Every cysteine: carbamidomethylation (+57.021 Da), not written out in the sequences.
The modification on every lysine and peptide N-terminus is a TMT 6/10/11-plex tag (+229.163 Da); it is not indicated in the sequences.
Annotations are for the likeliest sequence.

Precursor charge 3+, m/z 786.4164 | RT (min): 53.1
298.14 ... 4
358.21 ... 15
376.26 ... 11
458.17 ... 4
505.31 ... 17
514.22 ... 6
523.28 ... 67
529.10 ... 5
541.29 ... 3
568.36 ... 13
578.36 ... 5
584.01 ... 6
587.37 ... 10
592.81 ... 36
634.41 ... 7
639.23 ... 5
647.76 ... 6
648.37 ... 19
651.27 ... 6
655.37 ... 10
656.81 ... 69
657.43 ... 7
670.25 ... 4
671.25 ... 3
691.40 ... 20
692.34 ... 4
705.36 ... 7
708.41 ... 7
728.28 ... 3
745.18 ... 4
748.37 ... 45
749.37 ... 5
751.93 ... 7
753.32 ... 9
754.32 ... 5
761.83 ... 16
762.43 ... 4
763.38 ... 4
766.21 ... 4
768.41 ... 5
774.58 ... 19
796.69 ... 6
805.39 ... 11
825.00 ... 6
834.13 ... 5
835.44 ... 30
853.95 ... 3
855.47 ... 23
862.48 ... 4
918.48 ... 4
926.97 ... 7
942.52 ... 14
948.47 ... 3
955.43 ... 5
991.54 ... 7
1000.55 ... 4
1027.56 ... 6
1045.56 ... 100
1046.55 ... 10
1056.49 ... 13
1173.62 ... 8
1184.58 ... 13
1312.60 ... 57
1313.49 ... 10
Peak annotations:
y1 +K	376.26
y2 +E	505.31
y3 +E	634.41
y4 +G	691.40
y5 +G	748.37
y6 +S	835.44
y7 +L	948.47
y8 +P	1045.56
y8++	523.28
y9 +Q	1173.62
y9++	587.37
y10++ +Q	651.27
y11++ +N	708.41
y12++ +S	751.93
y17++	1000.55
b1 +Q	358.21
b3 +PL	568.36
b4 +S	655.37
b6 +EA	855.47
b7 +S	942.52
b8 +N	1056.49
b9 +Q	1184.58
b9++	592.81
b10 +Q	1312.60
b10++	656.81
b11++ +P	705.36
b12++ +L	761.83
b13++ +S	805.39
b14++ +G	834.13
b15++ +G	862.48
b16++ +E	926.97
y8-H2O	1027.56
b14-H2O++	825.00
y4 13C	692.34
y5 13C	749.37
y8 13C	1046.55
b10 13C	1313.49
Candidate sequences: {"QPLSEASNQQPLSGGEEK": 0.99}
Mass error: -0.1 ppm
Share of listed intensity explained: 81%
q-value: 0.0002
Protein: Anillin (ANLN, Q9NQW6)
Location: 42-59
Residues whose order the peaks leave open: P2-L3, E5-A6

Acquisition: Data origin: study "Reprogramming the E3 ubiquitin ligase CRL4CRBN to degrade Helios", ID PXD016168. Material from Homo sapiens was analysed. Experimental condition: run type: fraction series; strain: Jurkat; material: cells; health: T-cell acute lymphoblastic leukemia cell line; time: 4 hours; tmt channels: vehicle (DMSO) x3, ALV1 1 µM, ALV2 1 µM; fraction: 1. Peptides were generated by digestion with trypsin. For these measurements the instrument was Orbitrap Fusion Lumos and fragmentation was done by CID. The fragment scans are low resolution (about ±0.5 m/z).